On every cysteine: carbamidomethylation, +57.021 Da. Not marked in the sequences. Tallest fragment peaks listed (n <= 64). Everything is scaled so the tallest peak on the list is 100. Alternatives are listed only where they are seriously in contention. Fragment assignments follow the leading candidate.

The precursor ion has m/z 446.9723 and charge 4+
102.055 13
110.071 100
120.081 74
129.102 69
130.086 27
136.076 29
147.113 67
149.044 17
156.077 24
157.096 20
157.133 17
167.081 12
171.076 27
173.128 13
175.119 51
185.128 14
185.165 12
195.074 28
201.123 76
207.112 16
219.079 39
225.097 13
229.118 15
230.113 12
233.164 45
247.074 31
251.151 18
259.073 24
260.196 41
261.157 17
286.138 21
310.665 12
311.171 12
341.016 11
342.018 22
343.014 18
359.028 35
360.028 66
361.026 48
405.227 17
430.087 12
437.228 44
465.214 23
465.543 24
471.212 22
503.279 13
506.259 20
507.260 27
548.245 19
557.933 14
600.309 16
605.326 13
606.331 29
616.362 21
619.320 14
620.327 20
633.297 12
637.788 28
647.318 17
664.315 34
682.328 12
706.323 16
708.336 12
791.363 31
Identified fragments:
m/z 175.119: y1+
m/z 633.297: y5+
m/z 791.363: y7+
m/z 637.788: y12++
m/z 706.323: y13++
m/z 471.212: y13+++
m/z 557.933: y15+++
m/z 261.157: b2+
m/z 233.164: a2+
m/z 102.055: E immonium
m/z 110.071: H immonium
m/z 120.081: F immonium
Matches:
1) LFIHSATSHGTTNNER (0.90)
Modified residues: none
Molecular formula: C75H117N25O26
Theoretical neutral mass: 1783.8602 Da
Error: -0.0 ppm
Backbone bonds with an ion: 7 of 15
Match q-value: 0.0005

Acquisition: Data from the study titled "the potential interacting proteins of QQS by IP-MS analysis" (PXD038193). The sample was sourced from Arabidopsis thaliana. Anthers at flower stages 12-15 were collected; proteins were immunoprecipitated via the FLAG or GFP tag and analysed by LC-MS/MS on an LTQ instrument. Proteins were cut into peptides with trypsin. The spectra come from LTQ, and fragmentation was by HCD.